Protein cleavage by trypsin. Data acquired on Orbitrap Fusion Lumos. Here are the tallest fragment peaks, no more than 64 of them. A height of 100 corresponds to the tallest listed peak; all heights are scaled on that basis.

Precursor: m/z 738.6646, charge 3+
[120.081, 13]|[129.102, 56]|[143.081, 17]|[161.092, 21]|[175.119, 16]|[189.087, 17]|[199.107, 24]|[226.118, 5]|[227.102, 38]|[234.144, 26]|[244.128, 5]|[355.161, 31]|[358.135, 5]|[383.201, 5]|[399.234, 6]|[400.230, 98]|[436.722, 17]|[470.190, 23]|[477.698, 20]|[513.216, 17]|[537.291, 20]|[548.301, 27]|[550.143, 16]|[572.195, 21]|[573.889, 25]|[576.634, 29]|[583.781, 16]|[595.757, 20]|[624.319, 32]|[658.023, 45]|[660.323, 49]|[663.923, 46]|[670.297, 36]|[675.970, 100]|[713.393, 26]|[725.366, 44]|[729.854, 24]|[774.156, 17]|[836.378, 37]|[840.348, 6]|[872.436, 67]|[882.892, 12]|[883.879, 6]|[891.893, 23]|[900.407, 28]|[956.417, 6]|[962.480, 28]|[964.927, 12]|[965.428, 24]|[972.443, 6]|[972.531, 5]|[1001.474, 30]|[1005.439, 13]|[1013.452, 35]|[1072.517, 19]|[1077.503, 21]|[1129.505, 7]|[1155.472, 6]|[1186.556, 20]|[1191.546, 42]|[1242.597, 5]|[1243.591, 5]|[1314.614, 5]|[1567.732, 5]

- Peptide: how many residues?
  Residues: 19.

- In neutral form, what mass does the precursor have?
  First m/z − 1.00728, then × 3: 2212.972 Da.

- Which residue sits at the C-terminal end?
  Arginine, i.e. R.

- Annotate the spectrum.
  y17^3 (675.970); y3 (400.230); y7 (872.436); y6 (725.366); y14^2 (836.378); y17^2 (1013.452); y5 (624.319); int. PEQ (355.161); y8 (1001.474); y15^2 (900.407); y16^2 M+1 (965.428); int. PEQD (470.190); y15-NH3^2 (891.893); a2 (161.092); y4 (537.291); y10 (1186.556); y9 (1072.517); y7^2 (436.722); b2 (189.087); y1 (175.119); immonium F (120.081); y16^2 (964.927); b17^2 (956.417); int. QDN (358.135); y3-NH3 (383.201); y11 (1314.614)

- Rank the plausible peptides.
  STPEQDNQQNAEFTSHPQR
ID confidence: high, 99%
Runners-up: none in contention
Likely also present: GVKNDGEEVSNISK/2 at m/z 738.37, with y2 (234.144); b4 (399.234); y5 (548.301); y9 (962.480); y10 (1077.503); b11 (1129.505); y11 (1191.546); b12 (1242.597)